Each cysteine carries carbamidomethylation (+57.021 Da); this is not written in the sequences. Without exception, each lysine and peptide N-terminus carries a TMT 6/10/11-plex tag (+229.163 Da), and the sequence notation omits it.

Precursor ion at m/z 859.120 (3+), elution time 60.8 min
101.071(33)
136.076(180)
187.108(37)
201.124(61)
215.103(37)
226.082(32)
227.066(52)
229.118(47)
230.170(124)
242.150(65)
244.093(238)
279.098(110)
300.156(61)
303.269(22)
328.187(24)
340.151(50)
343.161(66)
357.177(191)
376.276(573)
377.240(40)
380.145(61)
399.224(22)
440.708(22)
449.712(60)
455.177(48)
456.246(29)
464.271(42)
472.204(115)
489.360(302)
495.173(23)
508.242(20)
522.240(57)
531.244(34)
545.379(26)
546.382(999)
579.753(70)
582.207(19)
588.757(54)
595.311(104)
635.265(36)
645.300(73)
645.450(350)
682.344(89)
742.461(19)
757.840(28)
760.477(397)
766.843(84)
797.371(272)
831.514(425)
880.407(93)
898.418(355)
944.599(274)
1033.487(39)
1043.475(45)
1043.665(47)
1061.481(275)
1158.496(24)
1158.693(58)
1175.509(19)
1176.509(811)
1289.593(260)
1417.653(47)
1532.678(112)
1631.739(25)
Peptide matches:
1) FSMSDTYDLQDVLADVGIK	99%
Elemental formula: C109[13C]8H185N23[15N]2O37S; Matched intensity: 90%; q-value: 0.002; Observed mass: 2574.338 Da
Fragment annotation:
  376.276 y1
  489.360 y2
  546.382 y3
  645.450 y4
  760.477 y5
  831.514 y6
  944.599 y7
  1043.665 y8
  1158.693 y9
  377.240 b1
  464.271 b2
  595.311 b3
  682.344 b4
  797.371 b5
  898.418 b6
  1061.481 b7
  1176.509 b8
  1289.593 b9
  1417.653 b10
  1532.678 b11
  1631.739 b12
  742.461 y5-18
  880.407 b6-18
  1043.475 b7-18
  1158.496 b8-18
  1033.487 a7
  187.108 internal DV-28
  201.124 internal DL-28
  215.103 internal DV
  229.118 internal DL
  242.150 internal LQ
  244.093 internal QD
  279.098 internal YD
  300.156 internal LAD
  328.187 internal DVL
  343.161 internal QDV
  357.177 internal DLQ
  380.145 internal DTY
  399.224 internal DVLA
  456.246 internal LQDV
  472.204 internal DLQD
  495.173 internal DTYD
  101.071 immonium Q
  136.076 immonium Y
  230.170 tag ion

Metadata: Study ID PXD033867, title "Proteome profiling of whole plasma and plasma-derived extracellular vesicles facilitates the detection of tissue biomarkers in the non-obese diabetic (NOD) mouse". Sample organism: Mus musculus. Conditions of this sample: strain: NOD; fraction: HiRIEF fraction 02. The peptides result from digestion with trypsin. Setup: Q Exactive HF, HCD.